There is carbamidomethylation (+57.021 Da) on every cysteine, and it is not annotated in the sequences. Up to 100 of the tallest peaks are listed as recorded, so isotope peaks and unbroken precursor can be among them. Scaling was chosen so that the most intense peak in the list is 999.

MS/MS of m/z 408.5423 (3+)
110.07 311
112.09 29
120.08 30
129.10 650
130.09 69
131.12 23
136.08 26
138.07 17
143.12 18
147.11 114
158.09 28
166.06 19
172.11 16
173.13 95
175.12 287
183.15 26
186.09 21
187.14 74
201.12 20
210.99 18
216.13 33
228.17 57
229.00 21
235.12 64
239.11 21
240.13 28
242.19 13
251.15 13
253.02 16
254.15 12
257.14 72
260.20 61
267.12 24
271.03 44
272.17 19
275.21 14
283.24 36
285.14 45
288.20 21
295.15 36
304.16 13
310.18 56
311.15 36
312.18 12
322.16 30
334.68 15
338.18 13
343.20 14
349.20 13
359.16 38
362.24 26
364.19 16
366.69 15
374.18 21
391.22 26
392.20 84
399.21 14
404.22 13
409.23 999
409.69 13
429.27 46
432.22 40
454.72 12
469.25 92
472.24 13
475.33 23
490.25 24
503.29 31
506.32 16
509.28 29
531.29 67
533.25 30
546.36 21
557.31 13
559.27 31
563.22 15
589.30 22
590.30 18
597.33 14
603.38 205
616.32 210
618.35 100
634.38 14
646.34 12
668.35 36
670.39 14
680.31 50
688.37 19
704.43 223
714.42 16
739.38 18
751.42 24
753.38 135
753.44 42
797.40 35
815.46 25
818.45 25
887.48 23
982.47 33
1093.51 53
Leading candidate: LQGQEHVQER (99%)
Modifications: none; Elemental formula: C50H82N18O18; Theoretical neutral mass: 1222.6054 Da; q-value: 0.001; Residues whose order the peaks leave open: L1-Q2, G3-Q4
Ion assignments: 110.07 imm H; 112.09 imm R-NH3; 158.09 y(1)-NH3; 175.12 y(1); 257.14 y(4)-H2O++; 304.16 y(2); 334.68 y(5)++; 432.22 y(3); 454.72 y(7)-NH3++; 531.29 y(4); 668.35 y(5); 797.40 y(6); 982.47 y(8); 1093.51 y(9)-NH3

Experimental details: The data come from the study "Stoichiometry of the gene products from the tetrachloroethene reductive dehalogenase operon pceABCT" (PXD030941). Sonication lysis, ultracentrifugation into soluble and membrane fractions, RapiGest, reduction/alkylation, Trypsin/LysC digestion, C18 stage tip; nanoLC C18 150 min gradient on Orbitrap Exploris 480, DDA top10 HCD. Peptides were generated by digestion with trypsin. The mass spectrometer used for acquisition was Orbitrap Exploris 480.